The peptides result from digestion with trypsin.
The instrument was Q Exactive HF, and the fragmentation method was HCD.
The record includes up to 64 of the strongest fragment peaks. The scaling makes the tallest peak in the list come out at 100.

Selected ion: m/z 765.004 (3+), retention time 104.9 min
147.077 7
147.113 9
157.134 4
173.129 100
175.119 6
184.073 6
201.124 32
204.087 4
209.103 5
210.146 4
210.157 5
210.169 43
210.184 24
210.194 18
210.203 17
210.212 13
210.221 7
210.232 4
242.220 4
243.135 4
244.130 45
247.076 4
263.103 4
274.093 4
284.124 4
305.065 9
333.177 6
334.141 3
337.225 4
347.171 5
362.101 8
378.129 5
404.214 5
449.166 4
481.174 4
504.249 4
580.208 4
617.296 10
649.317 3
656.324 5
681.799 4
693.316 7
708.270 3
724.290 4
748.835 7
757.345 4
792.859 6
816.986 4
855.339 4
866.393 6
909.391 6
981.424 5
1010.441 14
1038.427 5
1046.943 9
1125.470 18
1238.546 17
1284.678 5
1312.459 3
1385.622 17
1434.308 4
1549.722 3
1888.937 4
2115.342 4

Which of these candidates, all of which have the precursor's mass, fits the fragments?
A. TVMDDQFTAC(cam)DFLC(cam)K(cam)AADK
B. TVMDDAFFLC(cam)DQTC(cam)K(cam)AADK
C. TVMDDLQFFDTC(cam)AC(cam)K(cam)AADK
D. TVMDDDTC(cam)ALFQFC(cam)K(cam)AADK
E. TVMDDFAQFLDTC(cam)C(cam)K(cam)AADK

Select E (TVMDDFAQFLDTC(cam)C(cam)K(cam)AADK). Matched b and y ions stand at 7 for A, 8 for B, 7 for C, 7 for D and 15 for E.

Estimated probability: 0.90
What each peak is: y1 at 147.113; a2 at 173.129; b2 at 201.124; y2-H2O at 244.130; internal MD at 247.076; internal DF at 263.103; y3 at 333.177; internal DFA at 334.141; internal FAQ at 347.171; internal MDD at 362.101; internal DDF at 378.129; y4 at 404.214; internal DDFA at 449.166; internal QFLD at 504.249; y11++ at 693.316; y12-NH3++ at 748.835; y12++ at 757.345; y13++ at 792.859; y14++ at 866.393; y7 at 909.391; y16++ at 981.424; y8 at 1010.441; b9-NH3 at 1038.427; y17++ at 1046.943; y9 at 1125.470; y10 at 1238.546; y11 at 1385.622